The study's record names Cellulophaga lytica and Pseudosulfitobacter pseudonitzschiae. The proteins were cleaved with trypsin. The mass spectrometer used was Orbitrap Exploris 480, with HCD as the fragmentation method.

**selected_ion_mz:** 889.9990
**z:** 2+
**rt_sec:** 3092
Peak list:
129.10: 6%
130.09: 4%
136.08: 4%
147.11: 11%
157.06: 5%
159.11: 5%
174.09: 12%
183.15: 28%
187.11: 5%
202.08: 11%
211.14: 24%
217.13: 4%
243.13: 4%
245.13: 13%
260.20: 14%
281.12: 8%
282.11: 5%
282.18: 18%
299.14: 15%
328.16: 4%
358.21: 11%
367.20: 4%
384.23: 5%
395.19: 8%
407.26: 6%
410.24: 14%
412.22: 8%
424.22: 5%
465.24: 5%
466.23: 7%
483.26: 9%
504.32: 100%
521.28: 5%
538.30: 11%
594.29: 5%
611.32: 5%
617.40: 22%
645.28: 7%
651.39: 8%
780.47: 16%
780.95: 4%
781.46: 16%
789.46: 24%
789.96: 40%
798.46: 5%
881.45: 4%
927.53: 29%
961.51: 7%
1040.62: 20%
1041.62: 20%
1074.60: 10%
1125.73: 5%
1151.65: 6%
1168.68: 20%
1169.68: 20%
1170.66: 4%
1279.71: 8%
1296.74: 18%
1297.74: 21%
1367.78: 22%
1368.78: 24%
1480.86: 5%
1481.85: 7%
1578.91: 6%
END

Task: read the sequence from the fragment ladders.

Converting the precursor at m/z 889.9990 (2+) to neutral mass gives 1777.983 Da.

y series, reading in from the C-terminus, initial value water plus a proton (19.018):
y1 147.11: +128.09 = K
y2 260.20: +113.09 = L/I
y3 407.26: +147.06 = F
y4 504.32: +97.06 = P
y5 617.40: +113.08 = L/I
y6 780.47: +163.07 = Y
y7 927.53: +147.06 = F
y8 1040.62: +113.09 = L/I
y9 1168.68: +128.06 = Q
y10 1296.74: +128.06 = Q
y11 1367.78: +71.04 = A
y12 1480.86: +113.08 = L/I
Delta mass, final y ion to intact peptide (MH+): 298.13 = a gap of unknown composition

Take a proton (1.007) as the start and read the b series from the N-terminus:
b2 202.08: +201.07 = a mass that would fit N + S
b3 299.14: +97.06 = P
b4 412.22: +113.08 = L/I
b5 483.26: +71.04 = A
b6 611.32: +128.06 = Q

Partial sequence: {201.07}PLAQQLFYLPFLK. Mass does not tell L from I, so L stands for either.

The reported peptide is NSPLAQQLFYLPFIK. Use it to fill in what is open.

201.07: NS, 201.075 by calculation
Whole peptide: calculated 1777.977 Da, measured 1777.983.

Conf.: firm, 99%
Peak annotations: 147.11 y1 | 260.20 y2 | 407.26 y3 | 504.32 y4 | 617.40 y5 | 780.47 y6 | 927.53 y7 | 1040.62 y8 | 1168.68 y9 | 1296.74 y10 | 1367.78 y11 | 1480.86 y12 | 789.46 y13 2+ | 202.08 b2 | 299.14 b3 | 412.22 b4 | 483.26 b5 | 611.32 b6 | 129.10 y1-H2O | 130.09 y1-NH3 | 1151.65 y9-NH3 | 1279.71 y10-NH3 | 281.12 b3-H2O | 282.11 b3-NH3 | 395.19 b4-NH3 | 465.24 b5-H2O | 466.23 b5-NH3 | 594.29 b6-NH3 | 174.09 a2 | 384.23 a4 | 183.15 internal PL-CO | 211.14 internal PL | 217.13 internal PF-CO | 245.13 internal PF | 282.18 internal PLA | 328.16 internal AQQ | 358.21 internal LPF | 410.24 internal PLAQ | 424.22 internal LFY | 521.28 internal FYLP | 538.30 internal PLAQQ | 651.39 internal PLAQQL | 136.08 Imm-Y | 789.96 y13 2+ isotope | 1041.62 y8 isotope | 1169.68 y9 isotope | 1297.74 y10 isotope | 1368.78 y11 isotope | 1481.85 y12 isotope